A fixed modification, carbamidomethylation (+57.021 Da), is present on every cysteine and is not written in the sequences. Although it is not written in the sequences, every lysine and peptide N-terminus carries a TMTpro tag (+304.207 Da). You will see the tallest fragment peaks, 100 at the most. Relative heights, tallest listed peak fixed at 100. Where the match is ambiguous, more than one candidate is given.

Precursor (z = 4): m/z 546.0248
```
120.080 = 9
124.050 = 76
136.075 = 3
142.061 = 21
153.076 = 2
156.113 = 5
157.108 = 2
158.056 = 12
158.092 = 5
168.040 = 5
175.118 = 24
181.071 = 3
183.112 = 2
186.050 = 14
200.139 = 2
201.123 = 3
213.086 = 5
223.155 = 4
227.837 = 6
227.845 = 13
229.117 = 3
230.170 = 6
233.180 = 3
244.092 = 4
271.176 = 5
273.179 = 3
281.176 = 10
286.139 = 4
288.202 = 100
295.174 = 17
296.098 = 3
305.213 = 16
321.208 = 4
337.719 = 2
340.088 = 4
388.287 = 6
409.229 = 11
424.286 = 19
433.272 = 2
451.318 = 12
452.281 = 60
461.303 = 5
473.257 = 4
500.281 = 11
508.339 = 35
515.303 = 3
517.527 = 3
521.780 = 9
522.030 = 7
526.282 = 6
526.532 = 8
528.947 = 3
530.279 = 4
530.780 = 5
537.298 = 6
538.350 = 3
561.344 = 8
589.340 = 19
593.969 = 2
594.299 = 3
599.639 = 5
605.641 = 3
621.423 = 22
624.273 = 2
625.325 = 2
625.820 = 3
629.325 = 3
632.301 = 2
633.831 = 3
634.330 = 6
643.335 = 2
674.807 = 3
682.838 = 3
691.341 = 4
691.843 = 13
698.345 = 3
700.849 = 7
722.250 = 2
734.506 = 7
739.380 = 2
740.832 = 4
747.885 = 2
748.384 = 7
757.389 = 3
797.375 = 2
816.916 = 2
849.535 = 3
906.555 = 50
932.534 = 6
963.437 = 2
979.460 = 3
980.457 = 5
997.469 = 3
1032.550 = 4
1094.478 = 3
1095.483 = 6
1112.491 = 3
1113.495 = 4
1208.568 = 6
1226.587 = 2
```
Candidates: {"FHLDQNIGRS[Phospho]EPDLR": "near certain"}
Chemical formula: C85[13C]7H147N26[15N]2O31P; Monoisotopic mass: 2180.0700 Da; Error: +0.0 ppm; Intensity explained: 38%; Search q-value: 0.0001; Observed mass: 2180.070 Da; Residues whose order the peaks leave open: L3-D4, I7-S10, P12-D13
Fragment ions: y1 = 175.118 | y2 = 288.202 | y4 = 500.281 | y5 = 629.325 | b1 = 452.281 | b2 = 589.340 | b2^2 = 295.174 | b4^2 = 409.229 | b5^2 = 473.257 | b6^2 = 530.279 | y1-18 = 157.108 | y1-17 = 158.092 | y2-17 = 271.176 | y6-98 = 698.345 | y11-98^2 = 633.831 | y12-98^2 = 691.341 | y13-98^2 = 747.885 | a1 = 424.286 | a2 = 561.344 | immonium F = 120.080 | intact tag = 305.213 | b6^2 13C = 530.780

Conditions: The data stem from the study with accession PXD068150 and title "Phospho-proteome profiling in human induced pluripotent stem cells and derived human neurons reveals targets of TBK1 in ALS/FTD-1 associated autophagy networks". Sample origin: Homo sapiens. Conditions of this sample: method: TMTpro 18-plex, Orbitrap HCD MS2. The digesting enzyme was trypsin. Fragmentation mode: HCD.